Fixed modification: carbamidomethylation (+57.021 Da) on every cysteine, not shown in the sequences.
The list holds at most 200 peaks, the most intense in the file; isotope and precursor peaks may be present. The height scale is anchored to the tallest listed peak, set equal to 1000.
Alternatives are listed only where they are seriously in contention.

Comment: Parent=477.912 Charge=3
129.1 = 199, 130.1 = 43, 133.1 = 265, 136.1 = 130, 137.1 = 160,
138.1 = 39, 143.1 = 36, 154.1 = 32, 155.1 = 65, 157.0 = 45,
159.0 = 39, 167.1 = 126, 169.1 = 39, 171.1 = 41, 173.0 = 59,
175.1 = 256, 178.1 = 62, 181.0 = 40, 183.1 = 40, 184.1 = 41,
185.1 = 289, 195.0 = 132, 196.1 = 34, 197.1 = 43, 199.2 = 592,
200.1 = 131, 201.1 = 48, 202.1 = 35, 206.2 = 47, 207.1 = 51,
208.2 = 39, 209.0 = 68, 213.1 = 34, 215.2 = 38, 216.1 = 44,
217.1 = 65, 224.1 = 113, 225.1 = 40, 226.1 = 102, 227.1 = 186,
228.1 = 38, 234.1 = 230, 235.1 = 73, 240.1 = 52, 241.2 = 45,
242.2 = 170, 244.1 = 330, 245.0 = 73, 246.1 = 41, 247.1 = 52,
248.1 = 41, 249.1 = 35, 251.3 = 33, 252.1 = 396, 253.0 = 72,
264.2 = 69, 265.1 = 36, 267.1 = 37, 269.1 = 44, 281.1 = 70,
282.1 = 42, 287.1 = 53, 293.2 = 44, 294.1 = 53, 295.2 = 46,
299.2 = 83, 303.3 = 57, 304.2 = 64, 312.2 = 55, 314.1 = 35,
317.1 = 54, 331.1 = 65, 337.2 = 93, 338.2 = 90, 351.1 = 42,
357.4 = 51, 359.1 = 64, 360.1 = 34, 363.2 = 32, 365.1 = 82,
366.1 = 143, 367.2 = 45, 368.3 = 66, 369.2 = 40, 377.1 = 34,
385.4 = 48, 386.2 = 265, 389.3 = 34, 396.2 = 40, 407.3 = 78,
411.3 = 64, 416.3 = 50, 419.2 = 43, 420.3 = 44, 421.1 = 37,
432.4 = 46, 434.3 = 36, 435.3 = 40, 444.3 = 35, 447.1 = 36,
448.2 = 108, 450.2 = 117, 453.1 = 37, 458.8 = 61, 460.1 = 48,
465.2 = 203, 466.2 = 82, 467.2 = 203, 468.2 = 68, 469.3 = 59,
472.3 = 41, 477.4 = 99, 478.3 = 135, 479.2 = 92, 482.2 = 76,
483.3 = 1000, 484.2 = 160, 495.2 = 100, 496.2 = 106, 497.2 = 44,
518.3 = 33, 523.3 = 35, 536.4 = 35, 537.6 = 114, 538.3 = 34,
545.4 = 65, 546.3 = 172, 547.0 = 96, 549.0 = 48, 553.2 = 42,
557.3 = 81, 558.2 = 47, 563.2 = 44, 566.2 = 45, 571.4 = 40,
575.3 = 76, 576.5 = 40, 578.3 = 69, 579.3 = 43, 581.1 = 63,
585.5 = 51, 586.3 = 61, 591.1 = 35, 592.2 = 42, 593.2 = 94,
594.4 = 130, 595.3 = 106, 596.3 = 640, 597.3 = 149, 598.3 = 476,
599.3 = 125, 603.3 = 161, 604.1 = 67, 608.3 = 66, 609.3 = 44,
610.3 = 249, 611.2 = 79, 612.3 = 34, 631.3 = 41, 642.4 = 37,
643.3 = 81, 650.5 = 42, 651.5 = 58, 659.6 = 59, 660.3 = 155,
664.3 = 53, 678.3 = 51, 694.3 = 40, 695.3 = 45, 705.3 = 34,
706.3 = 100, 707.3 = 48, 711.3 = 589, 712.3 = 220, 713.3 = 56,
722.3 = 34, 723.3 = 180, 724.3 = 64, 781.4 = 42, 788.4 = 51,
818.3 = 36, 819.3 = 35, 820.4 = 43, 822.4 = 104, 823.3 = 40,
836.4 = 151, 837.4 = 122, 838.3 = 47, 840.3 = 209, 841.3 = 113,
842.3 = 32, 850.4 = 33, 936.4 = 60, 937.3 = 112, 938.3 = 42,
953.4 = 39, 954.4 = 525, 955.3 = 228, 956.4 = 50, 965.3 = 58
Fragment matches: 185.1 = y1 +R(+10), 299.2 = y2 +N, 386.2 = y3 +S, 483.3 = y4 +P, 242.2 = y4(2+), 596.3 = y5 +L, 711.3 = y6 +D, 840.3 = y7 +E, 954.4 = y8 +N, 546.3 = y9(2+) +H, 603.3 = y11(2+) +GG, 660.3 = y12(2+) +L, 227.1 = b2 +LL, 836.4 = b8, 167.1 = y1-H2O, 465.2 = y4-H2O, 199.2 = a2, 450.2 = a5, 484.2 = y4 isotope, 597.3 = y5 isotope, 712.3 = y6 isotope, 841.3 = y7 isotope, 955.3 = y8 isotope
Top candidate: LLGGHNEDLPSNR(+10)
Certainty: firm, 99%
Competing matches: none close
Calculated monoisotopic mass: 1430.7142 Da; Share of listed intensity explained: 34%; Bond coverage: 11 of 12; Source protein: BUD13 homolog (BUD13, Q9BRD0); Residues: 105-117; Species: Homo sapiens; Observed mass: 1430.714 Da

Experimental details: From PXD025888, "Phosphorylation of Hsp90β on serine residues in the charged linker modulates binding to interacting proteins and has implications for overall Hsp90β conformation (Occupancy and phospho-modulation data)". The sample comes from Homo sapiens. The peptides were measured on Orbitrap Fusion. MS2 resolution: low (0.5 m/z tolerance).